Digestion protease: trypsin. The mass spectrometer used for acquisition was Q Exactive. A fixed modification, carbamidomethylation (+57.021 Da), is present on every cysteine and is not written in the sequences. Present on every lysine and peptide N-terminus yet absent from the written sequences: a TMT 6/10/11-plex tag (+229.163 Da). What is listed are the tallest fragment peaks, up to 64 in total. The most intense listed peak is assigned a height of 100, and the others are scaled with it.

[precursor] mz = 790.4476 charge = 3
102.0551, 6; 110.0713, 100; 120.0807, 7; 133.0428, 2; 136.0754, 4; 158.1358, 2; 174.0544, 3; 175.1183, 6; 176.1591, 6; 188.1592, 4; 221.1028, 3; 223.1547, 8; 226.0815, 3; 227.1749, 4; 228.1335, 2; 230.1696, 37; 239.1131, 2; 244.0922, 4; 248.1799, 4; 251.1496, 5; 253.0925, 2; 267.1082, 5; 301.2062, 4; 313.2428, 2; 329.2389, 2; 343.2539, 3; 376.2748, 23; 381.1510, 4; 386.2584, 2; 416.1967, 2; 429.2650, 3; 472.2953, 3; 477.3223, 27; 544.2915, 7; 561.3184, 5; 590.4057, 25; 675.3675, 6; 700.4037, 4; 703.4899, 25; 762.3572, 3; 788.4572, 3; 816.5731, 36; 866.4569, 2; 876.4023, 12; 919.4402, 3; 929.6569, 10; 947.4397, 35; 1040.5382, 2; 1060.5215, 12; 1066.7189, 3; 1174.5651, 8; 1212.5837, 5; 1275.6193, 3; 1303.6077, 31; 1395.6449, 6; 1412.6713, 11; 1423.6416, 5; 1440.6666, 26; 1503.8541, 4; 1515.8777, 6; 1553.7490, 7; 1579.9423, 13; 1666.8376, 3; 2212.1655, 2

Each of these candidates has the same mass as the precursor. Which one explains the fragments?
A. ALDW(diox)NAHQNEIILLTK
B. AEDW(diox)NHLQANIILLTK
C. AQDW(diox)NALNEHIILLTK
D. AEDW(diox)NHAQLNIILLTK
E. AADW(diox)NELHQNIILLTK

C.

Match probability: 0.90
Assignments: 102.06: imm(E), 110.07: imm(H), 223.15: internal HI-CO, 227.17: internal II, 228.13: internal LN, 230.17: tag ion, 239.11: internal EH-CO, 244.09: internal QD, 251.15: internal HI, 267.11: internal EH, 301.21: b1+, 376.27: y1+, 381.15: internal NEH, 429.27: b2+, 477.32: y2+, 544.29: b3+, 590.41: y3+, 703.49: y4+, 762.36: b4+, 816.57: y5+, 876.40: b5+, 919.44: a6+, 929.66: y6+, 947.44: b6+, 1060.52: b7+, 1066.72: y7+, 1174.57: b8+, 1275.62: a9+, 1303.61: b9+, 1412.67: a10+, 1423.64: b10-NH3+, 1440.67: b10+, 1553.75: b11+, 1666.84: b12+